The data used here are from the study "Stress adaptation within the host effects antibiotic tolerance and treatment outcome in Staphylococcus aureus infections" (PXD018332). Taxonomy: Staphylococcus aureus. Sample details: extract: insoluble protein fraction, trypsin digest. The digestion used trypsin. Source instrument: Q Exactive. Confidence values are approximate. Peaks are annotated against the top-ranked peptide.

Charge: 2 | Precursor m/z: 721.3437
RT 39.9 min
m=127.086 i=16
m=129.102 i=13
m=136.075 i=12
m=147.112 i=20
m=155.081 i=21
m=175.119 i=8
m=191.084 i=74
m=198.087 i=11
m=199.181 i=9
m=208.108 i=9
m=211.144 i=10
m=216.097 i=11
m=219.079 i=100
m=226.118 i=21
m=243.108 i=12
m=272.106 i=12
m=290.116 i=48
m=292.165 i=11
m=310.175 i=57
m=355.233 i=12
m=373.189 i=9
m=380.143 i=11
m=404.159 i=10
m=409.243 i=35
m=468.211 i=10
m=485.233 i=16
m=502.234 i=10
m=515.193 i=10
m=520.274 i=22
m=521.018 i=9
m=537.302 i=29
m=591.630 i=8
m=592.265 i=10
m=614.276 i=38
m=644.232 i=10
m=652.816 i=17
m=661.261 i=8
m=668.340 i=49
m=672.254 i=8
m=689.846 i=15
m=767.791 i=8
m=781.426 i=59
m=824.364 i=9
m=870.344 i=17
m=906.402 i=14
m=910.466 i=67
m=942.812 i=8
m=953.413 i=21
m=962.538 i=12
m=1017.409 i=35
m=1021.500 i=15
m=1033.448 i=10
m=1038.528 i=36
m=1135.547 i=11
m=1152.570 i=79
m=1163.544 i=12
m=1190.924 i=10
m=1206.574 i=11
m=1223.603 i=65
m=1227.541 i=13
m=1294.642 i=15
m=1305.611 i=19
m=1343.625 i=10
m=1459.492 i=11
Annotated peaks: 129.102 -> y1-H2O, 136.075 -> immonium Y, 147.112 -> y1, 155.081 -> b2-CH4SO, 191.084 -> a2, 219.079 -> b2, 226.118 -> b3-CH4SO, 243.108 -> int NQ, 272.106 -> b3-H2O, 290.116 -> b3, 292.165 -> y2-H2O, 310.175 -> y2, 373.189 -> int LMQ, 404.159 -> b4, 409.243 -> y3, 485.233 -> int NQEL, 502.234 -> int QELM, 515.193 -> b5-NH3, 520.274 -> y4-NH3, 537.302 -> y4, 644.232 -> b6-NH3, 661.261 -> b6, 668.340 -> y5, 781.426 -> y6, 910.466 -> y7, 1021.500 -> y8-NH3, 1033.448 -> b9, 1038.528 -> y8, 1135.547 -> y9-NH3, 1152.570 -> y9, 1206.574 -> y10-NH3, 1223.603 -> y10, 1294.642 -> y11
ID: M(ox)AANQELMQVYK
Confidence in the match: almost certain
Chemical formula: C61H100N16O20S2; Monoisotopic mass: 1440.6741 Da; Error: -0.9 ppm; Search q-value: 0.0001; Species: Staphylococcus aureus; Order not shown by the fragments: none